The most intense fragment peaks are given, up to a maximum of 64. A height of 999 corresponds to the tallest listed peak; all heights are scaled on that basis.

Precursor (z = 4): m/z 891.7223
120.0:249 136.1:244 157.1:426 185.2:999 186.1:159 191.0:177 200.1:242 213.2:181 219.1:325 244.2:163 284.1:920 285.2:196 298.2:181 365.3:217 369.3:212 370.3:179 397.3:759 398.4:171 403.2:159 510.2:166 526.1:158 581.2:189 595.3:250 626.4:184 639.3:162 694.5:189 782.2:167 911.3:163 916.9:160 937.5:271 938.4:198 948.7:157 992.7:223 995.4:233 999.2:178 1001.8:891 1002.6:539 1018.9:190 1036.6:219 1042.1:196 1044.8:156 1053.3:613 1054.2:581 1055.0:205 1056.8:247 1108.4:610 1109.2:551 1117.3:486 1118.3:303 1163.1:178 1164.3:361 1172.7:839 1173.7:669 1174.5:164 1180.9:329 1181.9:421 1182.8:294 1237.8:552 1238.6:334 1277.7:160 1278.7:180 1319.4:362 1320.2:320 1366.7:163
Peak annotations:
F immonium: 120.0
Y immonium: 136.1
a2: 157.1
b2: 185.2
y2-18: 200.1
b3: 284.1
y5^2+: 298.2
y3: 365.3
a4: 369.3
b4: 397.3
b4 isotope: 398.4
y5: 595.3
y6: 694.5
y8: 937.5
y8 isotope: 938.4
y17-18^2+: 992.7
y25^3+: 995.4
y17^2+: 1001.8
y9: 1036.6
y18^2+: 1053.3
y27^3+: 1056.8
y19^2+: 1117.3
y20^2+: 1180.9
y21^2+: 1237.8
y11: 1277.7
y22^2+: 1319.4
Possible peptides:
1. ALVLIAFAQYLQQCPFEDHVKLVNEVTEFAK: 0.99
Modifications: none
Share of listed intensity explained: 48%
Cleavages seen: 16 of 30
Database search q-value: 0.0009
Observed mass: 3562.860 Da
Order not shown by the fragments: A1-L2, I5-A6, F7-Q9, P15-V20, K21-L22, N24-E25, T27-E28, F29-K31

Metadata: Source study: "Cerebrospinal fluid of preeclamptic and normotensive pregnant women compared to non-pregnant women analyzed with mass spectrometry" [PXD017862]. The material is from Homo sapiens. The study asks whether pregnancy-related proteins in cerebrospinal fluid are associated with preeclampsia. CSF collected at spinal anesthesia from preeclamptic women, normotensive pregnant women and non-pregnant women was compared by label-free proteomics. Conditions of this sample: material: cerebrospinal fluid; clinical group: non-pregnant. Peptides were generated by digestion with trypsin. Instrument used: Orbitrap Fusion Lumos. Fragmentation used: HCD. Fragment masses are of low resolution, good to about 0.5 m/z.